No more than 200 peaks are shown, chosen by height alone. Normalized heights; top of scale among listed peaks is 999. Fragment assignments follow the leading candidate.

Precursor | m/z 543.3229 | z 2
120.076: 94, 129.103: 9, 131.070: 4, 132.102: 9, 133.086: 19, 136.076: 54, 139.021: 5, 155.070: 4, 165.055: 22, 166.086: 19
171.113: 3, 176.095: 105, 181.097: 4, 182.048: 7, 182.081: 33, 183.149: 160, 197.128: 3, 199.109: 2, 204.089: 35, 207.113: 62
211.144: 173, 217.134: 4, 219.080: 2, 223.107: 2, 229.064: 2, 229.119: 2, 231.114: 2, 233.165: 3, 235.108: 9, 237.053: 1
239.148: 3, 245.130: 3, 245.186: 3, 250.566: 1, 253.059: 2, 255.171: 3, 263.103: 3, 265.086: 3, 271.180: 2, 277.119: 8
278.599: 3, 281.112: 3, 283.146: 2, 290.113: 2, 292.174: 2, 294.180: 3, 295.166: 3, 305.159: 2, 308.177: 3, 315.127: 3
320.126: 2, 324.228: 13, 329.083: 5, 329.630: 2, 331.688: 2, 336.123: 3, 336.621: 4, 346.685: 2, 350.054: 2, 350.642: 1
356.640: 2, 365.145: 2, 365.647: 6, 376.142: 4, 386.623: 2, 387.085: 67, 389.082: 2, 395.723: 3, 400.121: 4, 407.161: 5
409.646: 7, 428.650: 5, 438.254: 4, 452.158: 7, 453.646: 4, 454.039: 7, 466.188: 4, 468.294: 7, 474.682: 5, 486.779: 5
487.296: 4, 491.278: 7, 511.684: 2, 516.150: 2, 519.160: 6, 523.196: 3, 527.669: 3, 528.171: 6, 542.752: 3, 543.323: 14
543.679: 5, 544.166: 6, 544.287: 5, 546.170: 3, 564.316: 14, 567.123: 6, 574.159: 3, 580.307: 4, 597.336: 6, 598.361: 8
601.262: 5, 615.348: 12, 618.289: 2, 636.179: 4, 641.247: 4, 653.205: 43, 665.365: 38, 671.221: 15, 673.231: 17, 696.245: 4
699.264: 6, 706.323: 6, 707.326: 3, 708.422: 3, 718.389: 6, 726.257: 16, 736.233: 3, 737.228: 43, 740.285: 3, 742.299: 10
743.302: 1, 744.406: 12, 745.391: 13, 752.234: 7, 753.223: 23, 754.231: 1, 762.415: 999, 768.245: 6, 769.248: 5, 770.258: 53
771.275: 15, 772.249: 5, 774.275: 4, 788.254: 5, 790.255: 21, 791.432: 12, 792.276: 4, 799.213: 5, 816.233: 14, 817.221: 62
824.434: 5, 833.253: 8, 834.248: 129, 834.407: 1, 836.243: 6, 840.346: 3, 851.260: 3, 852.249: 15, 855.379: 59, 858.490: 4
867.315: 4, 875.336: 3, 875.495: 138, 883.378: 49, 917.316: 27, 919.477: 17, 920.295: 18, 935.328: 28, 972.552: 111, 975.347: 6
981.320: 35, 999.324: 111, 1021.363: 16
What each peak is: 166.086: y1 +F, 564.316: y4 +LRE, 665.365: y5 +T, 762.415: y6 +P, 875.495: y7 +I, 438.254: y7^2, 972.552: y8 +P, 486.779: y8^2, 211.144: b2 +IP, 324.228: b3 +I, 277.119: y2-18, 744.406: y6-18, 745.391: y6-17, 183.149: a2, 543.323: parent^2, 171.113: internal-PT-28, 181.097: internal-PT-18, 199.109: internal-PT, 468.294: internal-PTLR, 597.336: internal-PTLRE
Assignment: IPIPTLREF
ID confidence: 99%
Elemental formula: C52H84N12O13
Precursor error: +2.9 ppm
Source protein: Tropomodulin-2 (TMOD2, Q9NZR1)
Taxon: Homo sapiens
Precursor neutral mass: 1084.631 Da
Order not shown by the fragments: L6-E8

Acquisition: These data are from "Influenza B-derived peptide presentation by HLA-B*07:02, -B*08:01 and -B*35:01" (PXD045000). Source species: Homo sapiens. The study identifies influenza B virus peptides presented by HLA-B*07:02, -B*08:01 and -B*35:01, using C1R B-lymphoblastoid cells transfected with each allele, infected with influenza B or left uninfected, and profiling HLA class I immunopeptidomes. This deposit holds the uninfected C1R.B*07:02 and C1R.B*35:01 samples, each split into 9 peptide fraction pools. Sample conditions: strain: C1R.B*35:01; material: B-lymphoblastoid cells; genotype: transfected with HLA-B*35:01; treatment: uninfected; extract: HLA class I peptides immunopurified with W6/32 antibody; fraction: pool 3. Sample preparation did not include digestion with a protease. Source instrument: Q Exactive.